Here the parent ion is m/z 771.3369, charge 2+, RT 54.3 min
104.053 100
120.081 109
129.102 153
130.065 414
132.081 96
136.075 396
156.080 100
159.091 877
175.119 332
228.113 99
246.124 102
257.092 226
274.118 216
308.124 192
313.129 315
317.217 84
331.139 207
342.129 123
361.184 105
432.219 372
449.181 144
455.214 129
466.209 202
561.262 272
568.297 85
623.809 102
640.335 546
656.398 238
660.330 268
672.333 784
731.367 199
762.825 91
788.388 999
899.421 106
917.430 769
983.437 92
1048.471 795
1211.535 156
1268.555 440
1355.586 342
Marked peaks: Imm-M at 104.053; Imm-Y at 136.075; Imm-W at 159.091; y(1) at 175.119; a(2) at 246.124; b(2) at 274.118; int. SGY at 308.124; b(3)-H2O at 313.129; b(3) at 331.139; y(3) at 361.184; y(4) at 432.219; y(5) at 561.262; y(6) at 660.330; y(7) at 731.367; precursor-NH3++ at 762.825; y(8) at 788.388; y(9)-H2O at 899.421; y(9) at 917.430; y(10) at 1048.471; y(11) at 1211.535; y(12) at 1268.555; y(13) at 1355.586
Sequences that fit:
1. WSGYMEGAVEAGER: 99%
PTMs: none
Monoisotopic mass: 1540.6616 Da
Precursor error: -1.6 ppm
Intensity explained: 67%
Measured neutral mass: 1540.659 Da

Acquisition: Organism(s): Homo sapiens. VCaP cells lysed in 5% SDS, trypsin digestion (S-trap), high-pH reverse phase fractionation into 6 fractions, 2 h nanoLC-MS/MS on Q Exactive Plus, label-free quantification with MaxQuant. Recorded for this sample: strain: VCaP; material: prostate cancer cell line. The peptides come from proteins digested with trypsin. The peptide ions were fragmented by HCD; the mass spectrometer was Q Exactive Plus.